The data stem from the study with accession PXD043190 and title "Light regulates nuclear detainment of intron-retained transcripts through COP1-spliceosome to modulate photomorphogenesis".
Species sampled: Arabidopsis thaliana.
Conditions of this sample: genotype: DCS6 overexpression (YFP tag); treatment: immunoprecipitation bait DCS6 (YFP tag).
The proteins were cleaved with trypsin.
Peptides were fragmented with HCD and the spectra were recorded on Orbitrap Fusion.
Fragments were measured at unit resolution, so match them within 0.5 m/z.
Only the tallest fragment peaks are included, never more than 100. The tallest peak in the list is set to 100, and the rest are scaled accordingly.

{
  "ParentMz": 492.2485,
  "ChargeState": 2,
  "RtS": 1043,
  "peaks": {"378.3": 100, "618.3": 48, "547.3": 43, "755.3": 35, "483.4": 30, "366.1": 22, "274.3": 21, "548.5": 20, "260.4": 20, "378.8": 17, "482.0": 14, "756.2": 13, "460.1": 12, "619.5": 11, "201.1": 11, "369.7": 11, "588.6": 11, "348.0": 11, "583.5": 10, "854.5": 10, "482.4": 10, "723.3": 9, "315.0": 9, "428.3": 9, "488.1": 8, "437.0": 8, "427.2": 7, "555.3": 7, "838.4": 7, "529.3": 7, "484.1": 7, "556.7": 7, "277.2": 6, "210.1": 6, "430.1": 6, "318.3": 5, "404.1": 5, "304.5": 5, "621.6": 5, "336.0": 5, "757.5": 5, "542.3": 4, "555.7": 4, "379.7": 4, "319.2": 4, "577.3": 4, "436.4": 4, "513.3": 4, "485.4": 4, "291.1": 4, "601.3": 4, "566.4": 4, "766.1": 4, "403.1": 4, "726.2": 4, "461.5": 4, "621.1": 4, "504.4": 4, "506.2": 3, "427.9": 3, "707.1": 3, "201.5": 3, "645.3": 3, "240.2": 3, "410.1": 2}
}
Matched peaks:
403.1	y3 +EVR
460.1	y4 +G
547.3	y5 +S
618.3	y6 +A
755.3	y7 +H
378.3	y7(2+)
854.5	y8 +V
366.1	b3 +EVH
529.3	y5-18
601.3	y6-17
348.0	b3-18
506.2	b5-18
201.1	a2
274.3	y2 or y5(2+)
483.4	prec-18(2+)
548.5	y5 isotope
619.5	y6 isotope
756.2	y7 isotope
Putative peptide: EVHASGEVR 0.99
Modifications: none
Chemical formula: C40H66N14O15
Explained intensity: 58%